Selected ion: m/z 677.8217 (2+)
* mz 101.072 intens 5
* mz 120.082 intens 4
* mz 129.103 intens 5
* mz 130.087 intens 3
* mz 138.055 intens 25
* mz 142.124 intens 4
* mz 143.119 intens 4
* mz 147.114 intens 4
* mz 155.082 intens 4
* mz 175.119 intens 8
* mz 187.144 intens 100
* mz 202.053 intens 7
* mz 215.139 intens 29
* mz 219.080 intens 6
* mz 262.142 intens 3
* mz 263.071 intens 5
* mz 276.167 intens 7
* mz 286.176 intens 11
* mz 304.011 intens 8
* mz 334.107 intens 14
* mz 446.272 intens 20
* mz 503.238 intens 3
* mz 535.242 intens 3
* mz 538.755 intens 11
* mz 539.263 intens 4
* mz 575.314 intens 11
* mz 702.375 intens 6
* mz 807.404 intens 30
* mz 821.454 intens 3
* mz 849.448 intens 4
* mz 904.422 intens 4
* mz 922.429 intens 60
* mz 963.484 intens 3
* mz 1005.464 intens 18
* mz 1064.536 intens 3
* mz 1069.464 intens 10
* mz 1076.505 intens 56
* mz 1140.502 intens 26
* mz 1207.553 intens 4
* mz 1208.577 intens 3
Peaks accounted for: {"175.119": "y1", "276.167": "y2", "446.272": "y4", "575.314": "y5", "807.404": "y7", "922.429": "y8", "1069.464": "y9", "535.242": "y9++", "1140.502": "y10", "215.139": "b2", "286.176": "b3", "904.422": "y8-H2O", "1005.464": "y9-CH4SO", "503.238": "y9-CH4SO++", "1076.505": "y10-CH4SO", "187.144": "a2", "219.080": "int(AM(ox))", "263.071": "int(M(ox)D)", "334.107": "int(AM(ox)D)"}
Plausible peptides:
1) TIAM(ox)DMTEGLTR | confident, 99%
Modifications: oxidation on M4; Calculated mass: 1353.6268 Da; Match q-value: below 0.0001; Taxon: Helicobacter cinaedi; Observed mass: 1353.629 Da; Order not shown by the fragments: T1-I2, M6-T7, G9-L10

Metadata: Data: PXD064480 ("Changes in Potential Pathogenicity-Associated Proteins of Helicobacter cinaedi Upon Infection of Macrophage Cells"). Sampled organism(s): Helicobacter cinaedi CCUG 18818 = ATCC BAA-847. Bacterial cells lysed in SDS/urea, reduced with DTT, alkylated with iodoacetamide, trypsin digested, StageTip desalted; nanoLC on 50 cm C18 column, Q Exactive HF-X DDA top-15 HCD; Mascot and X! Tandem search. Sample details: strain: ATCC BAA-847. Proteins were subjected to digestion with trypsin.